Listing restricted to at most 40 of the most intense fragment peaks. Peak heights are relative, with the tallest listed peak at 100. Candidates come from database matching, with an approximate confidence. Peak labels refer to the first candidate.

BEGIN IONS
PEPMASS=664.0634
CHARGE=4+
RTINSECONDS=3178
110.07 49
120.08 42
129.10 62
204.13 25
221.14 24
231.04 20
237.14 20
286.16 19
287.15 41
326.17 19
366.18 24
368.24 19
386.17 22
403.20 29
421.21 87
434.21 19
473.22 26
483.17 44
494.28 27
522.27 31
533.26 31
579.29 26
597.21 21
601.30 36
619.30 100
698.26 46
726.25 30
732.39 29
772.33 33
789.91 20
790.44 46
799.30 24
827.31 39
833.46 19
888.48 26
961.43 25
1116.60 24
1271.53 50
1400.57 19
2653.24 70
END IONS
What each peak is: 204.13 y2 +GK, 726.25 y4 +NC[Glutathione], 827.31 y5 +T, 1400.57 y10, 961.43 y15++, 421.21 b3 +KYE, 619.30 b5 +PT, 732.39 b6 +I, 888.48 b8 +GV, 1116.60 b10 +EV, 789.91 b14++, 403.20 b3-H2O, 601.30 b5-H2O, 2653.24 parent, 366.18 internal-EVH, 110.07 imm(H), 120.08 imm(F)
Peptide call: KYEPTIGVEVHPLDFTTNC[Glutathione]GK
Certainty: high, 90%
Alternative assignments: none
Mods: glutathionylation on C19
Molecular formula: C115H177N29O39S2
Calculated mass: 2652.2200 Da
Mass error: +1.7 ppm
Matched intensity: 49%
Cleavages seen: 10 of 20
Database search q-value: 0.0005
Observed mass: 2652.224 Da
Stretches of unproven order: K1-E3, P4-T5, G7-V8, E9-V10, P12-D14, F15-T16, N18-C19, G20-K21

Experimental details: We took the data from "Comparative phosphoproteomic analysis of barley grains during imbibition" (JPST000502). The protease used was trypsin. Measured on TripleTOF 5600.